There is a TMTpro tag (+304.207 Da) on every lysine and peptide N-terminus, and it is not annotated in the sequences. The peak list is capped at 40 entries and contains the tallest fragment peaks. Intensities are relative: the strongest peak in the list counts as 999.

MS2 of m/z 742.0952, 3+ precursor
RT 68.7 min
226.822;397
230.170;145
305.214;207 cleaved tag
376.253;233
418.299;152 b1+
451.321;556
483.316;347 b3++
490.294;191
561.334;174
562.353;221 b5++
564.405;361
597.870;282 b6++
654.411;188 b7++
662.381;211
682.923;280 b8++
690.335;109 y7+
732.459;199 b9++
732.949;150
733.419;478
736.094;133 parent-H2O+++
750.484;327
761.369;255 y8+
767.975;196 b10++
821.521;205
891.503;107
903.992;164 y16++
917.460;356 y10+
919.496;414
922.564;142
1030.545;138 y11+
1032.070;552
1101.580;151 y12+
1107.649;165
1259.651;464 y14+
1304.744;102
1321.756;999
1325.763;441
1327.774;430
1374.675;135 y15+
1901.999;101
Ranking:
1. IKDGTALGVAMANAAGR: high
Mods: only the fixed ones
Chemical formula: C83[13C]14H168N24[15N]4O28S
Calculated monoisotopic mass: 2223.2655 Da
Precursor error: -0.8 ppm
Share of listed intensity explained: 37%
Cleavages seen: 9 of 16
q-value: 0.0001
From protein: VWFA domain-containing protein (batA, Q6MJI3)
Location: 167-183
Organism: Bdellovibrio bacteriovorus
Probably mixed in: ANATAWLK (2+, m/z 741.95): 451.32 = y1+ | 490.29 = b2+ | 561.33 = b3+ | 564.41 = y2+ | 662.38 = b4+ | 733.42 = b5+ | 750.48 = y3+ | 821.52 = y4+ | 919.50 = b6+ | 922.56 = y5+ | 1107.65 = y7+

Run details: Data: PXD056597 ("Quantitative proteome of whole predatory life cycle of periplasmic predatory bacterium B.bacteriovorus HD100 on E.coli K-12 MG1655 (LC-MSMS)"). Material from Bdellovibrio bacteriovorus HD100 was analysed. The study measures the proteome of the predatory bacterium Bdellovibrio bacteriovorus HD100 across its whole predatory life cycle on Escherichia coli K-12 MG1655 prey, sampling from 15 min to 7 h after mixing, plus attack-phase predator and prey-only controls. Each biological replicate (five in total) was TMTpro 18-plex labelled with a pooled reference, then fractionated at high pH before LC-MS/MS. Conditions of this sample: strain: HD100 and K-12 MG1655; material: cell pellet; genotype: wild type; medium: Ca/HEPES buffer. Digestion protease: trypsin. The measurements were made on Orbitrap Fusion Lumos.